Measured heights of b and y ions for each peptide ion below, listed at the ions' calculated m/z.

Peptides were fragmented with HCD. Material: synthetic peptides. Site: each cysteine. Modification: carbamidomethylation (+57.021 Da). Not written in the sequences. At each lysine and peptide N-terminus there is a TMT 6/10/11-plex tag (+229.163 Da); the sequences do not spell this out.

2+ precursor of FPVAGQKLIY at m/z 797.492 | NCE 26
377.239 | 0.88 = b1
474.291 | 0.02 = b2
573.360 | 0.08 = b3
593.871 | 0.12 = b7 2+
609.376 | 0.16 = y9 2+
644.397 | 0.10 = b4
650.413 | 0.37 = b8 2+
701.418 | 0.02 = b5
706.955 | 1.00 = b9 2+
765.507 | 0.06 = y4
829.477 | 0.04 = b6
893.566 | 0.01 = y5
950.587 | 0.15 = y6
1021.624 | 0.10 = y7
1120.693 | 0.03 = y8
1217.745 | 0.98 = y9

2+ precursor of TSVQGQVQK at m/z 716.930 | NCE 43
331.218 | 0.57 = b1
376.276 | 0.94 = y1
418.250 | 1.00 = b2
504.334 | 0.76 = y2
517.318 | 0.65 = b3
603.403 | 0.39 = y3
645.377 | 0.48 = b4
702.398 | 0.31 = b5
731.461 | 0.08 = y4
788.483 | 0.41 = y5
830.457 | 0.65 = b6
916.541 | 0.14 = y6
929.525 | 0.19 = b7
1015.610 | 0.06 = y7
1057.584 | 0.08 = b8
1102.642 | 0.08 = y8

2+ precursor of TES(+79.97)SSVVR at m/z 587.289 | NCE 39
175.119 | 0.52 = y1
274.187 | 0.04 = y2
331.218 | 0.06 = b1
460.260 | 0.08 = b2
547.320 | 1.00 = y5

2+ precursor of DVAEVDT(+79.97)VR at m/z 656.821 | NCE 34
175.119 | 0.70 = y1
274.187 | 1.00 = y2
345.197 | 0.35 = b1
444.266 | 0.21 = b2
515.303 | 0.19 = b3
644.345 | 0.61 = b4
669.297 | 0.02 = y5
743.414 | 0.26 = b5
858.441 | 0.41 = b6
869.376 | 0.01 = y7

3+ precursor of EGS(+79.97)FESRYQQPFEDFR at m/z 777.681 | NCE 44
175.119 | 0.32 = y1
322.187 | 1.00 = y2
359.213 | 0.10 = b1
416.234 | 0.06 = b2
437.214 | 0.03 = y3
566.257 | 0.01 = y4
713.325 | 0.02 = y5
736.849 | 0.01 = y11 2+
810.378 | 0.08 = y6
938.437 | 0.02 = y7
1066.495 | 0.01 = y8
1229.559 | 0.01 = y9

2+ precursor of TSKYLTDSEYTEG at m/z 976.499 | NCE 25
306.130 | 0.05 = y3
331.218 | 0.03 = b1
469.193 | 0.03 = y4
576.855 | 0.08 = b6 2+
634.369 | 0.87 = b7 2+
677.885 | 0.08 = b8 2+
685.268 | 0.02 = y6
742.406 | 0.62 = b9 2+
775.508 | 0.03 = b3
823.938 | 0.81 = b10 2+
874.461 | 0.75 = b11 2+
938.571 | 0.04 = b4
938.983 | 1.00 = b12 2+
1051.655 | 0.05 = b5
1152.703 | 0.02 = b6
1267.730 | 0.05 = b7
1483.804 | 0.04 = b9
1646.868 | 0.02 = b10

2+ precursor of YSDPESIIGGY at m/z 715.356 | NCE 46
182.081 | 0.15 = y1
239.103 | 0.06 = y2
296.124 | 0.07 = y3
393.234 | 0.12 = b1
480.266 | 0.08 = b2
595.292 | 1.00 = b3
692.345 | 0.06 = b4
821.388 | 0.18 = b5
908.420 | 0.12 = b6